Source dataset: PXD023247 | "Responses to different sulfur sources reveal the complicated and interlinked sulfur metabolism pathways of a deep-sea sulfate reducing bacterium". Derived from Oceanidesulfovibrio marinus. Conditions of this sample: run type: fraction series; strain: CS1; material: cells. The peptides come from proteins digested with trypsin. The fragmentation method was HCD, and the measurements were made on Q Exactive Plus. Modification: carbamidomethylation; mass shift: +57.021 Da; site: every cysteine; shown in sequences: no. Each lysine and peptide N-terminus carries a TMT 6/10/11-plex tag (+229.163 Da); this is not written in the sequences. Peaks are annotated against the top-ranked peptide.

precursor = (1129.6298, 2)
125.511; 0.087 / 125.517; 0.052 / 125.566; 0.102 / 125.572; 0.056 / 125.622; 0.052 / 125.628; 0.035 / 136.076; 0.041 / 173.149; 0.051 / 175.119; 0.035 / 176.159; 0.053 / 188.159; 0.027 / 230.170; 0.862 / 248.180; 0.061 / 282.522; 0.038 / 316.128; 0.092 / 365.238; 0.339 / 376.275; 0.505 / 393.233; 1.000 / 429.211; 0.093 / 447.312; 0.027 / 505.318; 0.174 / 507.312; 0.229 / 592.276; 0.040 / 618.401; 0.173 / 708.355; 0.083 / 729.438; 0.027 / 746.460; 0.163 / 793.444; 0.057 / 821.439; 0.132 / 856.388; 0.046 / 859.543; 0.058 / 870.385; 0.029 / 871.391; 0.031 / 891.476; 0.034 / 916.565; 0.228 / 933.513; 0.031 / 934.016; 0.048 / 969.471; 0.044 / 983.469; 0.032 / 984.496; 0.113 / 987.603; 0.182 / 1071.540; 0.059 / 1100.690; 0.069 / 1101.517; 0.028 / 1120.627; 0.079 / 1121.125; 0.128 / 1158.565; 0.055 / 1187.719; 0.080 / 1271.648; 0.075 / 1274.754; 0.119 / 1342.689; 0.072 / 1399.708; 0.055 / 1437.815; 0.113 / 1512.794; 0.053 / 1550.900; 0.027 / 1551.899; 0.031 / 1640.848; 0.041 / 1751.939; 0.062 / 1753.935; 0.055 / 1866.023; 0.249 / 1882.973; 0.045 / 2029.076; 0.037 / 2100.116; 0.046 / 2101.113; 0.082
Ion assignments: y1 at 376.275, y2 at 505.318, y3 at 618.401, y4 at 746.460, y5 at 859.543, y6 at 916.565, y7 at 987.603, y8 at 1100.690, y9 at 1187.719, y10 at 1274.754, y11 at 1437.815, y12 at 1550.900, y14 at 1866.023, y14++ at 933.513, b1 at 393.233, b3 at 708.355, b4 at 821.439, b5 at 984.496, b6 at 1071.540, b7 at 1158.565, b8 at 1271.648, b9 at 1342.689, b10 at 1399.708, b11 at 1512.794, b12 at 1640.848, b13 at 1753.935, b14 at 1882.973, y4-NH3 at 729.438, y13-NH3 at 1751.939, a1 at 365.238, a4 at 793.444, parent-H2O++ at 1120.627, int. PW[Dioxidation] at 316.128, int. PW[Dioxidation]I at 429.211, int. PW[Dioxidation]IY at 592.276, Imm-Y at 136.076, cleaved tag at 230.170, y14++ M+1 at 934.016, parent-H2O++ M+1 at 1121.125, y12 M+1 at 1551.899
Candidate: YPW[Dioxidation]IYSSLAGLQLEK
Confidence in the match: 0.90
Also possible: none
Mods: dioxidation on W3
Theoretical neutral mass: 2257.2400 Da
Explained intensity: 82%
Bond coverage: 13 of 14
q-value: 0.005
Neutral mass: 2257.245 Da
Stretches of unproven order: P2-W3